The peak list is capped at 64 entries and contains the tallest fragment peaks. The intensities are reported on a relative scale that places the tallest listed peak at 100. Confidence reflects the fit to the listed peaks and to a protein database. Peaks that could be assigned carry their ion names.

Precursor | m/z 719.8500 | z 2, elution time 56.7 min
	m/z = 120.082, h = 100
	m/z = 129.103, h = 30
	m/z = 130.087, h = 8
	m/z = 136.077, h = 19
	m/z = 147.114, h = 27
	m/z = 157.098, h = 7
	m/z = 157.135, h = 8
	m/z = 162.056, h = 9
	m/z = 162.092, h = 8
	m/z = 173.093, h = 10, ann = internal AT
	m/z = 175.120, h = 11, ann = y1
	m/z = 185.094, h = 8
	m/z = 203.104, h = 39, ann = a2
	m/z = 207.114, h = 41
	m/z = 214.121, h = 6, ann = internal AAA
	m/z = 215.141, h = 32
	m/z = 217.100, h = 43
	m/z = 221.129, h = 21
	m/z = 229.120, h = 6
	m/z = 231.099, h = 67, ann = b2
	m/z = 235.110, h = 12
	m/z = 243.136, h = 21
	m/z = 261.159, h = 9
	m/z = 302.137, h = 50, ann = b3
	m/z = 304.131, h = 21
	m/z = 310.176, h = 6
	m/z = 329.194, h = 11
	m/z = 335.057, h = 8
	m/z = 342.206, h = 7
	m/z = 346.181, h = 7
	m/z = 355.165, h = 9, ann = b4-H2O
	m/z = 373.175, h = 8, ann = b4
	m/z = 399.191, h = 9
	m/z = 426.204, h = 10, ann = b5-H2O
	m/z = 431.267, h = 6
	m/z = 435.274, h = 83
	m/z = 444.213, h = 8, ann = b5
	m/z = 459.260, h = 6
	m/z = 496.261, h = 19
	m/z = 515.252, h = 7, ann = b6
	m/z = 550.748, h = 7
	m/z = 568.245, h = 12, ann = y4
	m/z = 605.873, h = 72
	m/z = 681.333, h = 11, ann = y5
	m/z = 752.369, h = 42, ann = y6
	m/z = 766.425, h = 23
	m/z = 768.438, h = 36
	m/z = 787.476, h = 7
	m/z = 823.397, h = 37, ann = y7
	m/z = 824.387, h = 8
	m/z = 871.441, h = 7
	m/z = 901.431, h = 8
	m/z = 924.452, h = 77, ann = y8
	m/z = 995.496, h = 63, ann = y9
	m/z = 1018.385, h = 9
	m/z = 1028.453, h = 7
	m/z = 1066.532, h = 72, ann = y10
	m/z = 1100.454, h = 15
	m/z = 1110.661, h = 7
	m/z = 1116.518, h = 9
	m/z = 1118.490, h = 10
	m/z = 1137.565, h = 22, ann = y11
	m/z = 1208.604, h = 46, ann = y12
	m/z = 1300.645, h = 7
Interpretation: TEAAAATAAIMMMR [very strong, 99%]
Modified residues: none
Calculated mass: 1437.6778 Da
Precursor error: +5.3 ppm
Backbone bonds with an ion: 10 of 13
Source protein: Serpin B6 (SERPINB6, P35237)
Organism: Homo sapiens
Order taken from the database: T1-E2

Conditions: The sample derives from Homo sapiens. Fragmentation | HCD.